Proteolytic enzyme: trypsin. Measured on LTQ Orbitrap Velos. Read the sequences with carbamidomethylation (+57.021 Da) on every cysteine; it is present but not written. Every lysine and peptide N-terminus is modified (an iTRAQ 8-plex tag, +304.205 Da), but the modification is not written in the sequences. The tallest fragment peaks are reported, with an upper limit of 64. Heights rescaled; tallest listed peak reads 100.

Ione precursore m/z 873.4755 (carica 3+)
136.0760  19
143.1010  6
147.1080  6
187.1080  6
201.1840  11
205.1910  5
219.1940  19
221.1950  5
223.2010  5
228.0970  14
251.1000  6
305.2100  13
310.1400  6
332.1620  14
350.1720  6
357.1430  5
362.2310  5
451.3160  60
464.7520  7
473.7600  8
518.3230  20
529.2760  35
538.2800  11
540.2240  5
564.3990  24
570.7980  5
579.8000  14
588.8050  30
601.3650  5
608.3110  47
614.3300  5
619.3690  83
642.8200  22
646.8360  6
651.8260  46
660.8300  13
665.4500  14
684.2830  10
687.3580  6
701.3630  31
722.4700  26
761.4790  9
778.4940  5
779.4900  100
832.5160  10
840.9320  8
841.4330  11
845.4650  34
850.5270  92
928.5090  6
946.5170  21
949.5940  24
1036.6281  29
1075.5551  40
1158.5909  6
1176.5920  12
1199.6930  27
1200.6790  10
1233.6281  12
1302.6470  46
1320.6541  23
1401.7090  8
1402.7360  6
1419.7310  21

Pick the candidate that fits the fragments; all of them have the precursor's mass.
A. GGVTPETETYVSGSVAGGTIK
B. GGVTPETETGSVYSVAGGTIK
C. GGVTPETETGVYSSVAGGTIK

(B)
b and y ions matched: 15 for A, 19 for B and 16 for C.

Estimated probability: 0.99
Assigned peaks: 136.08: immonium Y | 187.11: internal-SV | 251.10: internal-YS | 305.21: cleaved tag | 332.16: internal-SVY-H2O | 350.17: internal-SVY | 362.23: b1 | 451.32: y1 | 518.32: b3 | 564.40: y2 | 601.37: b4-H2O | 619.37: b4 | 665.45: y3 | 722.47: y4 | 761.48: y5-H2O | 779.49: y5 | 832.52: y6-H2O | 845.47: b6 | 850.53: y6 | 928.51: b7-H2O | 946.52: b7 | 949.59: y7 | 1036.63: y8 | 1075.56: b8 | 1158.59: b9-H2O | 1176.59: b9 | 1199.69: y9 | 1233.63: b10 | 1302.65: b11-H2O | 1320.65: b11 | 1401.71: b12-H2O | 1419.73: b12